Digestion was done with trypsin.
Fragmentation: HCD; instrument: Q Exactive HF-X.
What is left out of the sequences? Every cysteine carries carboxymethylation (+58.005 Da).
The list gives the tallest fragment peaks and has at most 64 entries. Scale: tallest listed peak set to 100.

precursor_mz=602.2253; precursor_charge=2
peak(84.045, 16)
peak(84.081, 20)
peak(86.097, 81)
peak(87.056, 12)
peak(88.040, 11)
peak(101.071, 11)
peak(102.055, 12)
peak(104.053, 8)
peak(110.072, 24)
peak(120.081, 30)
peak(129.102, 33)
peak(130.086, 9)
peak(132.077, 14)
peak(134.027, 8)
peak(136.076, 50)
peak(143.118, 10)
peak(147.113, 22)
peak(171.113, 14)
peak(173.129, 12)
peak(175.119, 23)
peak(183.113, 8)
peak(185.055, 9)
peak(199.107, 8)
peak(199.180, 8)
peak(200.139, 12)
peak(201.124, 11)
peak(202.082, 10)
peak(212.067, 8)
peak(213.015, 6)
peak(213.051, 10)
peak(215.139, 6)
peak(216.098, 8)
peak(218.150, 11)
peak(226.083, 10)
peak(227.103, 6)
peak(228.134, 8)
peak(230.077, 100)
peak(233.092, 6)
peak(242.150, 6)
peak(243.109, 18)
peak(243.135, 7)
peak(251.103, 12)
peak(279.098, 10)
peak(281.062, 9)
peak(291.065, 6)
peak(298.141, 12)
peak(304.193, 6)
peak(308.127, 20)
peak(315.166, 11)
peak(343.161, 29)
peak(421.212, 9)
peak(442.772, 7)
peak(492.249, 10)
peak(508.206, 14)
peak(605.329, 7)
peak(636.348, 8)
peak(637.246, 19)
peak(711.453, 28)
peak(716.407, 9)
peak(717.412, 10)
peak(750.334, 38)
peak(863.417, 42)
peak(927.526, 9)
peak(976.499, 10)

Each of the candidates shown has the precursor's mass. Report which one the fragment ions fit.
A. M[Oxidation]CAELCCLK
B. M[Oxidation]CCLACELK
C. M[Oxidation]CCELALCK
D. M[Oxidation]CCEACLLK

C fits best. Count of matched b and y ions: 2 for A, 1 for B, 5 for C and 2 for D.

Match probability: 0.99
Interpreted peaks: immonium E-H2O 84.045; immonium K-NH3 84.081; immonium L/I 86.097; immonium E 102.055; immonium M 104.053; y1-H2O+ 129.102; y1-NH3+ 130.086; y1+ 147.113; a2+ 281.062; y2+ 308.127; y3+ 421.212; y4+ 492.249; y5+ 605.329